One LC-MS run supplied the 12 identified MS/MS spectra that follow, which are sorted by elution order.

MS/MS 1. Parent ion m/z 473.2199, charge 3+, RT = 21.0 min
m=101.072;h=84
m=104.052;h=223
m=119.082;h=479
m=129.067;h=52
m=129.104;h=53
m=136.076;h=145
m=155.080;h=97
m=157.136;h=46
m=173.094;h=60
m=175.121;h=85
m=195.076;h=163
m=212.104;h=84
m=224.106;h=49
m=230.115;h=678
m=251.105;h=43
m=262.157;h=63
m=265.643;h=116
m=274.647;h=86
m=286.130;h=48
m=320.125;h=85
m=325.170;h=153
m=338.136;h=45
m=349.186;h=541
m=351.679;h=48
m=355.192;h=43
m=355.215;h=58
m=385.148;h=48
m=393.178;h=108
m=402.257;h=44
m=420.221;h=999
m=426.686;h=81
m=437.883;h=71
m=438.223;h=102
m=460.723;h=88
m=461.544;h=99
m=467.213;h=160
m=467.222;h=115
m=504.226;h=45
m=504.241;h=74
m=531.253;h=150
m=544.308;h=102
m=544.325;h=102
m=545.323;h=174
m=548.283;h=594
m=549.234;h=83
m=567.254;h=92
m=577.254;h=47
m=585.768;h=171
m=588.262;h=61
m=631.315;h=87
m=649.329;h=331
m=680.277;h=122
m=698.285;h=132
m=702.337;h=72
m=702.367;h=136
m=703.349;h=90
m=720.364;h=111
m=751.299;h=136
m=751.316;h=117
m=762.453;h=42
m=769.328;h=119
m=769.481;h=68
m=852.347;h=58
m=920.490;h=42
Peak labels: y1 = 175.121, y2 = 262.157, y3 = 349.186, y4 = 420.221, y5 = 548.283, y5^2+ = 274.647, y6 = 649.329, y6^2+ = 325.170, y7 = 720.364, b2 = 230.115, b3 = 393.178, b5 = 567.254, b6 = 698.285, b7 = 769.328, y5-17 = 531.253, y5-18^2+ = 265.643, y6-18 = 631.315, y7-18 = 702.367, y7-17 = 703.349, y7-18^2+ = 351.679, y9-18^2+ = 460.723, y10-18^2+ = 504.226, y11-18^2+ = 585.768, b2-18 = 212.104, b5-18 = 549.234, b6-18 = 680.277, b7-18 = 751.316, b8-18 = 852.347, precursor-18^3+ = 467.213, int AT-18 = 155.080, int AT = 173.094, int YS = 251.105, int YSS-18 = 320.125, int YSS = 338.136, Imm-Q = 101.072, Imm-M = 104.052, Imm-Y = 136.076
Candidate: TQYSSMATQASSR, probability 99%
Calculated mass: 1416.6303 Da | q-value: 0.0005 | Order not shown by the fragments: T1-Q2

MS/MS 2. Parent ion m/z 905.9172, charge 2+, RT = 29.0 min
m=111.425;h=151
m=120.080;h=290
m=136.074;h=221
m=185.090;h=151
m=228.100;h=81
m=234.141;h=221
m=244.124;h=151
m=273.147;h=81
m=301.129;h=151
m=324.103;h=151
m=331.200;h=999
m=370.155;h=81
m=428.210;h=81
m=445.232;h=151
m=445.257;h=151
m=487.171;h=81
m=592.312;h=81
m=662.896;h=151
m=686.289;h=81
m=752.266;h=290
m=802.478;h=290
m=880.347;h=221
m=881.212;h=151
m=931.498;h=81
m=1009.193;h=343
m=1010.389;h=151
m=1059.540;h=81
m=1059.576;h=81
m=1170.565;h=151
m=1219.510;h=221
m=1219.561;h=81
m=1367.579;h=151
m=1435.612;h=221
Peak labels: y2 = 234.141, y3 = 331.200, y4 = 445.232, y5 = 592.312, y8 = 931.498, y9 = 1059.540, b2 = 324.103, b3 = 487.171, b5 = 752.266, b6 = 880.347, b9 = 1219.510, y4-17 = 428.210, y10-17 = 1170.565, int PS = 185.090, int YH = 301.129, Imm-F = 120.080, Imm-Y = 136.074
Candidate: YC(cam)YHQQEPIFNPSK, probability 99%
Calculated mass: 1809.8145 Da | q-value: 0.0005 | Order not shown by the fragments: Y1-C2, H4-Q5, E7-I9, S13-K14

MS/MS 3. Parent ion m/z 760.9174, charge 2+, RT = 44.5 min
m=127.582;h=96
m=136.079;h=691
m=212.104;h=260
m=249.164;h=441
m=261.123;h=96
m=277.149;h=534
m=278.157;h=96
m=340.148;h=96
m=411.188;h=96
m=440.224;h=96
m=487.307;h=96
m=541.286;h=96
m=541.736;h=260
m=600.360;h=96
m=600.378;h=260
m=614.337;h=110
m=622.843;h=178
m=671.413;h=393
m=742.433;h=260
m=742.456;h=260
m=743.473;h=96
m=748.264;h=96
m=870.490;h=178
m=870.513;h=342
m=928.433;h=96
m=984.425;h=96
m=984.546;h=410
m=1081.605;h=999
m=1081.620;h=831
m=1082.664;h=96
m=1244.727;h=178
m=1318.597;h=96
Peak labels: y4 = 487.307, y5 = 600.378, y6 = 671.413, y7 = 742.456, y8 = 870.513, y9 = 984.546, y10 = 1081.605, y11^2+ = 622.843, b2 = 277.149, b3 = 440.224, y11-17^2+ = 614.337, a2 = 249.164, int PN = 212.104, int YP = 261.123, b2 M+1 = 278.157
Candidate: LYYPNQAALQALR, probability 99%
Calculated mass: 1519.8147 Da | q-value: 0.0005 | Order not shown by the fragments: L1-Y2, Q10-R13

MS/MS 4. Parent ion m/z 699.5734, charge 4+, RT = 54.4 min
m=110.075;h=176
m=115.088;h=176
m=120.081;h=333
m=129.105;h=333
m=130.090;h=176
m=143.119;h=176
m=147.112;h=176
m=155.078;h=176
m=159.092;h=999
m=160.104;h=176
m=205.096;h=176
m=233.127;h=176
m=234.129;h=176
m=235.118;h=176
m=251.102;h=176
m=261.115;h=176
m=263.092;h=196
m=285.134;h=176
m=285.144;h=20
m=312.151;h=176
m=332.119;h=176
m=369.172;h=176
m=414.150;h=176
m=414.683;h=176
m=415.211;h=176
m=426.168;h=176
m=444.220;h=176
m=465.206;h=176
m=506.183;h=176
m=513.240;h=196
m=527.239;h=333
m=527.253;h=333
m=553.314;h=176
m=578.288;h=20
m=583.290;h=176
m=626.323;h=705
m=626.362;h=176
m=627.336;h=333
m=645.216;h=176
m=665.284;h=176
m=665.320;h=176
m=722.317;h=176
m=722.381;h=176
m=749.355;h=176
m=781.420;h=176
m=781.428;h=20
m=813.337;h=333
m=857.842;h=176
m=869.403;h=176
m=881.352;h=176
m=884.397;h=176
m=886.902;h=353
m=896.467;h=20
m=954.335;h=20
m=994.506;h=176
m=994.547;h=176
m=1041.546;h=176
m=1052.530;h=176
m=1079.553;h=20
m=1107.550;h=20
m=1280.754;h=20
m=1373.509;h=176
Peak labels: y1 = 147.112, y4 = 465.206, y7 = 813.337, y8 = 884.397, b2 = 285.134, b4 = 527.253, b5 = 626.323, b9 = 994.506, b10 = 1107.550, y1-17 = 130.090, int PVD = 312.151, int PVDG = 369.172, Imm-F = 120.081, Imm-W = 159.092, b5 M+1 = 627.336
Candidate: FHELVPVDGLWIDM(ox)NEASNFC(cam)TGK, probability 85%
Calculated mass: 2794.2731 Da | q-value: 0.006 | Order not shown by the fragments: F1-H2, E3-L4, P6-G9, W11-E16, S18-F20, C21-G23

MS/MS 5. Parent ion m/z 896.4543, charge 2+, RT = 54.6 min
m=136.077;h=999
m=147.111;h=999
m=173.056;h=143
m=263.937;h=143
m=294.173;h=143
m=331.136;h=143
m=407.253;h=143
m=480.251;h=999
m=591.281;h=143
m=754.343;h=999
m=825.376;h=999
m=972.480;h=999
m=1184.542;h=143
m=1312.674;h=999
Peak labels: y1 = 147.111, y2 = 294.173, y3 = 480.251, b7 = 754.343, b8 = 825.376, b9 = 972.480, b12 = 1312.674, y4-17 = 591.281
Candidate: ITAEDSHAFLVQWFK, probability 90%
Calculated mass: 1790.8992 Da | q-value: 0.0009 | Order not shown by the fragments: I1-H7, L10-Q12

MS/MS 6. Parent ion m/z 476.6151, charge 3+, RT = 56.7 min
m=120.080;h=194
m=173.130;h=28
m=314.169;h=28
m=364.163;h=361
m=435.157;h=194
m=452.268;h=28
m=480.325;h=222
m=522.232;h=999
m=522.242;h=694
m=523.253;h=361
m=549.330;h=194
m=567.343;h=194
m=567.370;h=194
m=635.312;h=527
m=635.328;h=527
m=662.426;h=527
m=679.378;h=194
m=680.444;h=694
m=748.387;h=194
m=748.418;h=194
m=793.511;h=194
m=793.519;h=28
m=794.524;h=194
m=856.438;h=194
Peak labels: y3 = 364.163, y5 = 522.232, y6 = 635.312, y7 = 748.387, b5 = 480.325, b6 = 567.343, b7 = 680.444, b8 = 793.519, b6-18 = 549.330, b7-18 = 662.426
Candidate: VPVAISLLISAC(cam)GK, probability 90%
Calculated mass: 1426.8218 Da | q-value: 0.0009 | Order not shown by the fragments: V1-I5, S10-A11, C12-K14

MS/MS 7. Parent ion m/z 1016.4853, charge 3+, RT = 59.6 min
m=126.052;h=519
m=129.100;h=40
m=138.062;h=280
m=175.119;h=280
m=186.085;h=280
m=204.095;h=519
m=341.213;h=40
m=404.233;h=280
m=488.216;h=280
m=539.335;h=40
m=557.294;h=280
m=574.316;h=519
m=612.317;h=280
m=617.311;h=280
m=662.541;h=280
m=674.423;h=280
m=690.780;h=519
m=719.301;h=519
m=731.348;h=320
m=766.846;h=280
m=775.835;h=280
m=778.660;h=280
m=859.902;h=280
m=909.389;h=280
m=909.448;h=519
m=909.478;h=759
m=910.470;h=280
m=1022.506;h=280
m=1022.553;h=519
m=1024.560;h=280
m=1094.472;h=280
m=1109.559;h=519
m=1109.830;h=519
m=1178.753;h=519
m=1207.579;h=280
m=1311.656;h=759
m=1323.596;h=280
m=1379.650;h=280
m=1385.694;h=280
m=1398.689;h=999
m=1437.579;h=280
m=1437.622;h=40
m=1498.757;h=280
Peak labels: y1 = 175.119, y4 = 404.233, y6 = 574.316, y9 = 909.448, y10 = 1022.553, y11 = 1109.559, y13 = 1311.656, y14 = 1398.689, b14 = 1323.596, b15^2+ = 690.780, b16 = 1437.579, b16^2+ = 719.301, b17^2+ = 775.835, y6-17 = 557.294, b10-18^2+ = 488.216, b17-18^2+ = 766.846, b19-18^2+ = 859.902, int AGG = 186.085
Candidate: DSEGHGTHTASTAAGGLVSMASLMGFGLGTAR, probability 90%
Calculated mass: 3046.4237 Da | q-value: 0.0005 | Order not shown by the fragments: D1-A14, M20-A21, M24-F26, G27-L28, G29-A31

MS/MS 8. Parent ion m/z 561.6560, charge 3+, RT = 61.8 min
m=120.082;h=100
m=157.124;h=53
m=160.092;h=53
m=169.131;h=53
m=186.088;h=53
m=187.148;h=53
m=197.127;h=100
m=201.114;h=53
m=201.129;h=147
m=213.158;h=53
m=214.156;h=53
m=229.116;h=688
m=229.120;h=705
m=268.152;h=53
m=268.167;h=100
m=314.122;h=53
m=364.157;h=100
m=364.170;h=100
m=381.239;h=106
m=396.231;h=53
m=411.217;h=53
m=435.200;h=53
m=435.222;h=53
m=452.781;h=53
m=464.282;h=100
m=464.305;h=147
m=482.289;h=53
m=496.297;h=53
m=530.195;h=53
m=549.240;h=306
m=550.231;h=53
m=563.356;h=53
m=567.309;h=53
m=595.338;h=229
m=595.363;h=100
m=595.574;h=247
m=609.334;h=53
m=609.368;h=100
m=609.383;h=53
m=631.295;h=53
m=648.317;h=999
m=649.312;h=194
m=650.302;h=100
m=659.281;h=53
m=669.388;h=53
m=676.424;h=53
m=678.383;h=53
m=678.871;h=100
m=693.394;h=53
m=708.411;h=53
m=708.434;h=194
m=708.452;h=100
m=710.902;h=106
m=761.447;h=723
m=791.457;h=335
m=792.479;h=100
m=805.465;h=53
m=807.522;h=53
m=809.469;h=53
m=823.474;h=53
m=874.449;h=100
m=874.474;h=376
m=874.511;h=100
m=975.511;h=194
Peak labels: y3 = 364.170, y4 = 435.200, y5 = 549.240, y6 = 648.317, y8 = 874.474, y9 = 975.511, y13^2+ = 678.383, b2 = 229.120, b6 = 595.338, b7 = 708.434, b8 = 809.469, y6-17 = 631.295, y13-18^2+ = 669.388, b8-18 = 791.457, int VP-28 = 169.131, int NA = 186.088, int VP = 197.127, int LV = 213.158, int EV = 229.116, int PVA = 268.167, int PVALT = 482.289, y6 M+1 = 649.312
Candidate: VEVPVALTLLVNAC(cam)GK, probability 99%
Calculated mass: 1681.9437 Da | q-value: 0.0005 | Order not shown by the fragments: V1-E2, P4-A6, C14-K16

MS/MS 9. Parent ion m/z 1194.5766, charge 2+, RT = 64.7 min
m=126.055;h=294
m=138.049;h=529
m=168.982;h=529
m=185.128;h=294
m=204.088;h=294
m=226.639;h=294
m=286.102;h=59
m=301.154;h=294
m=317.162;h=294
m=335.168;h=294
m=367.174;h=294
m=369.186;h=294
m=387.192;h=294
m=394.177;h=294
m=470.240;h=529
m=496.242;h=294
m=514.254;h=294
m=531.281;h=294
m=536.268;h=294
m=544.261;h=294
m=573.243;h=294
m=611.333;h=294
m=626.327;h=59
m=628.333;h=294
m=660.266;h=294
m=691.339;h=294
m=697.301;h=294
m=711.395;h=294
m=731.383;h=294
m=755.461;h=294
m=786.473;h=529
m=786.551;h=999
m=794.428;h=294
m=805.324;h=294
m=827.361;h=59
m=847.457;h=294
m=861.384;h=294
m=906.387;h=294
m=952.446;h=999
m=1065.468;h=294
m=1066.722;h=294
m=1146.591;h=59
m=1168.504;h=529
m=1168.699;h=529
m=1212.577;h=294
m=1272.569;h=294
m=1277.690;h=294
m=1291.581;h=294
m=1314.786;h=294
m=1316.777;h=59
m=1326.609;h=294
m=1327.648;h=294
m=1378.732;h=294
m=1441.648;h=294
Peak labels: y4 = 531.281, y7 = 805.324, y9 = 1065.468, y10 = 1212.577, y11 = 1326.609, b2 = 185.128, y4-17 = 514.254
Candidate: LALTSTDVFNNFLFGC(cam)GQNNR, probability 90%
Calculated mass: 2387.1328 Da | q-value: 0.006 | Order not shown by the fragments: L1-A2, L3-N10, L13-F14, G15-G17, Q18-R21

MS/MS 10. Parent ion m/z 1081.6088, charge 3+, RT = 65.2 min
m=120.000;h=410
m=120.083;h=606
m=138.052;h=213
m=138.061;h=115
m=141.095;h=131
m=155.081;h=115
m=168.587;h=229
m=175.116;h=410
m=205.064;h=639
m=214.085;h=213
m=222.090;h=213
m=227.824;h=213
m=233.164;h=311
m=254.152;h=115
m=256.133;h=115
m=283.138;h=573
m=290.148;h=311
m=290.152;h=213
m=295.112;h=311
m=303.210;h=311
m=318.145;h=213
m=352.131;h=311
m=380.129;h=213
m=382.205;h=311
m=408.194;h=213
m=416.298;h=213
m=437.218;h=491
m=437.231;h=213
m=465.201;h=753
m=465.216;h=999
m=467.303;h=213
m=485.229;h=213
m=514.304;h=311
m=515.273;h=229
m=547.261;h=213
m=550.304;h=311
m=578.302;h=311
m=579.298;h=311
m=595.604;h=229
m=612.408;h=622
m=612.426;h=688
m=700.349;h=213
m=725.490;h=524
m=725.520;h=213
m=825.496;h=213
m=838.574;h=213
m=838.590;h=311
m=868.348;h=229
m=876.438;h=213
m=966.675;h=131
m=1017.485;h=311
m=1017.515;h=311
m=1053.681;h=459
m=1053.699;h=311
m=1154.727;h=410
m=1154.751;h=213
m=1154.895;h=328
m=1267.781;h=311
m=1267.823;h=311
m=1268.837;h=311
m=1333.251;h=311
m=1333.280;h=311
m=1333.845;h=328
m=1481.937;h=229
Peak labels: y1 = 175.116, y2 = 303.210, y3 = 416.298, y5 = 612.426, y6 = 725.490, y7 = 838.590, y9 = 1053.681, y10 = 1154.727, y11 = 1267.823, y27^2+ = 1333.251, b3 = 408.194, b4 = 465.216, b5 = 578.302, b5-64 = 514.304, a2 = 233.164, a4 = 437.218, a5 = 550.304, int PAS = 256.133, int PAN = 283.138, int M(ox)GL = 318.145, int FM(ox)G = 352.131, int PANV = 382.205, int PASSAA = 485.229, Imm-F = 120.083, y11 M+1 = 1268.837
Candidate: IFM(ox)GLPASSAAAGSGFIPANVLTSQILPVIKR, probability 90%
Calculated mass: 3241.7897 Da | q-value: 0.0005 | Order not shown by the fragments: I1-M3, P6-V21, S24-Q25, P28-V29

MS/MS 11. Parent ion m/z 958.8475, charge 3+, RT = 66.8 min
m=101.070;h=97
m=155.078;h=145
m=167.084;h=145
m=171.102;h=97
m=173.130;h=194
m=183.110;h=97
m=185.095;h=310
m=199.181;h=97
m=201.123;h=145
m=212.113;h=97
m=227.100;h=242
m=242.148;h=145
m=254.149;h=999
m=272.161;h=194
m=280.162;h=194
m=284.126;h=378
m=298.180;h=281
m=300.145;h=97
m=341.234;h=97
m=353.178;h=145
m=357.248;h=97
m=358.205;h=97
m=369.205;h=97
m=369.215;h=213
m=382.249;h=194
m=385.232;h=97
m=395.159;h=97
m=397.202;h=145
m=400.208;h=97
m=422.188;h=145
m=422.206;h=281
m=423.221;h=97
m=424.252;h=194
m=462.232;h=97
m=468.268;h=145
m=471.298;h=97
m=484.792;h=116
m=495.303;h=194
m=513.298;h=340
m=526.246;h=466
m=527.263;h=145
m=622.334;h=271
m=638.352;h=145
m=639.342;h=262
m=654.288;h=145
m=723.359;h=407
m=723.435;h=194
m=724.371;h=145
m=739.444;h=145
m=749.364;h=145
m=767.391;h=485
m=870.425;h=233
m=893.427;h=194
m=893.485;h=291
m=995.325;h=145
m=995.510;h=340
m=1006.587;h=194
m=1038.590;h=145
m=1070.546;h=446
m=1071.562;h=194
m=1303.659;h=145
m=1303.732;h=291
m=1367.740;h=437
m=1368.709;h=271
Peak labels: y3 = 422.206, y5 = 622.334, y6 = 723.359, y7 = 870.425, y9 = 1070.546, y12 = 1367.740, b3 = 272.161, b4 = 385.232, b6 = 513.298, y3-64 = 358.205, y6-18^2+ = 353.178, y9-17^2+ = 527.263, y12-64 = 1303.732, b2-18 = 155.078, b3-18 = 254.149, b5-18 = 424.252, b6-18 = 495.303, a4 = 357.248, int IGA = 242.148, int PEG = 284.126, int PEGL = 397.202, int PEGLE = 526.246, Imm-Q = 101.070, y6 M+1 = 724.371, y9 M+1 = 1071.562
Candidate: ATVIGAPEGLEIQVEPSILSFTSLM(ox)QK, probability 90%
Calculated mass: 2873.5096 Da | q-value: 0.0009 | Order not shown by the fragments: A1-V3, G5-A6, P7-E15, P16-I18, L19-S20, S23-L24, M25-K27

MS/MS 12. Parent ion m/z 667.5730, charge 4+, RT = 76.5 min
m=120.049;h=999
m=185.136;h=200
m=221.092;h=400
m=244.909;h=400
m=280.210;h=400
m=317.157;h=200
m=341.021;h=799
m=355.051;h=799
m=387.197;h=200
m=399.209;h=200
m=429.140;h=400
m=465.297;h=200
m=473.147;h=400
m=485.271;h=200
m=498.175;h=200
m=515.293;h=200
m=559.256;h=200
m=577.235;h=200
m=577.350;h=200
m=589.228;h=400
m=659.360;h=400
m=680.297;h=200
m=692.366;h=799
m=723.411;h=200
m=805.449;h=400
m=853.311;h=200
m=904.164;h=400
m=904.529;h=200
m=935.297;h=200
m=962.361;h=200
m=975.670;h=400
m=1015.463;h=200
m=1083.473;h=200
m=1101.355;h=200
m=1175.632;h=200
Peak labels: y5 = 577.350, y6 = 692.366, y7 = 805.449, y8 = 904.529, y11 = 1175.632, b5 = 577.235
Candidate: DGFQEWGDSNIQDTVAVIDFLAAR, probability 90%
Calculated mass: 2666.2613 Da | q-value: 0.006 | Order not shown by the fragments: D1-E5, W6-D13, T14-A16, F20-R24

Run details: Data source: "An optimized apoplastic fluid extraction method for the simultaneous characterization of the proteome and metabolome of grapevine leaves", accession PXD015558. In terms of species, the sample is from Vitis vinifera. The study optimises a vacuum-infiltration-centrifugation method to extract apoplastic fluid from grapevine leaves for simultaneous proteome and metabolome profiling. Two cultivars, Trincadeira and Regent, were sampled from clonal plants. Proteins were fractionated by 1D gel and digested in-gel. Apoplastic fluid from vacuum-infiltrated leaves; proteins precipitated with ammonium acetate in methanol, separated by 1D gel into two fractions, in-gel trypsin digestion; nanoLC425 Eksigent coupled to a TripleTOF 6600, search against NCBI Vitis vinifera. Digestion enzyme: trypsin. Mass spectrometer used: TripleTOF 6600.